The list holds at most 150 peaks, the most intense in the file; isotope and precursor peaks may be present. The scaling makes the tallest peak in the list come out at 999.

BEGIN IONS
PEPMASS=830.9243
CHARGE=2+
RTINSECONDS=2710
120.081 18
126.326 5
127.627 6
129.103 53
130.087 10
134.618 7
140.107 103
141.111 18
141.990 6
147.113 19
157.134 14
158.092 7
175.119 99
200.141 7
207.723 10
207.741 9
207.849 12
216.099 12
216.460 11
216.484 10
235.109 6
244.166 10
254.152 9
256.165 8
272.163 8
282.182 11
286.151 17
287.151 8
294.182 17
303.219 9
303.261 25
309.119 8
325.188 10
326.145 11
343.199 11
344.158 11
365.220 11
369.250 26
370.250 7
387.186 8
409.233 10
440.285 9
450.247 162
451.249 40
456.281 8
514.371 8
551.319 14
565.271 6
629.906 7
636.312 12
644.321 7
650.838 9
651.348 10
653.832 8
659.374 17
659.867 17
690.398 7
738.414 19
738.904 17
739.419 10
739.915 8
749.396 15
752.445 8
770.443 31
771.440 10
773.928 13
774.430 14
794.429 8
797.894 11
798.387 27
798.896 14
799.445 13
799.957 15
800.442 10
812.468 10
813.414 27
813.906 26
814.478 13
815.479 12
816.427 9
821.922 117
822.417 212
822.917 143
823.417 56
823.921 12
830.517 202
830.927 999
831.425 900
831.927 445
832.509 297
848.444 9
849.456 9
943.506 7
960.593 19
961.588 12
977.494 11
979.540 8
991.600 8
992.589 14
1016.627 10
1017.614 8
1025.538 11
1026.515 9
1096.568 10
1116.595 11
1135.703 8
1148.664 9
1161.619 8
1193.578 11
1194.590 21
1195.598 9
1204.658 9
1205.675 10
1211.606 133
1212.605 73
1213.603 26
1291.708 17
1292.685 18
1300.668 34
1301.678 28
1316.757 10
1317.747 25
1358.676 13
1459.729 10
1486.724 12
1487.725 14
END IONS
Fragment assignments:
- precursor++, 830.93
- precursor++ 13C, 831.43
- precursor++ 13C2, 831.93
- precursor-NH3++, 822.42
- y(3), 450.25
- precursor-NH3++ 13C, 822.92
- b(11), 1211.61
- precursor-H2O++, 821.92
- y(1), 175.12
- b(11) 13C, 1212.61
- precursor-NH3++ 13C2, 823.42
- y(3) 13C, 451.25
- y(11)-NH3, 1300.67
- y(11)-NH3 13C, 1301.68
- b(11) 13C2, 1213.60
- immonium F, 120.08
- y(2)-NH3, 286.15
- y(6), 749.40
- b(13) 13C, 1487.73
- b(12), 1358.68
- b(2), 216.10
- y(5), 636.31
- precursor-NH3++ 13C3, 823.92
- b(13), 1486.72
- b(3)-H2O, 326.15
- b(3), 344.16
- b(9), 1025.54
- b(10), 1096.57
- y(11)-NH3++, 650.84
- y(1)-NH3, 158.09
- y(4), 565.27
Putative IDs: {"QSQPSREVLADFQR": 0.99}
Elemental formula: C70H113N23O24
Precursor error: +0.7 ppm
Source protein: Cartilage-associated protein (CRTAP, O75718)
Taxon: Homo sapiens

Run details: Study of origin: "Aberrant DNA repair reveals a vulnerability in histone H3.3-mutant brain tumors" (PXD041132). The sample comes from Homo sapiens. Sample conditions: strain: U2OS; material: cells (histone gel bands from total extract). Digestion: trypsin. MS/MS on Q Exactive HF, fragmentation by HCD.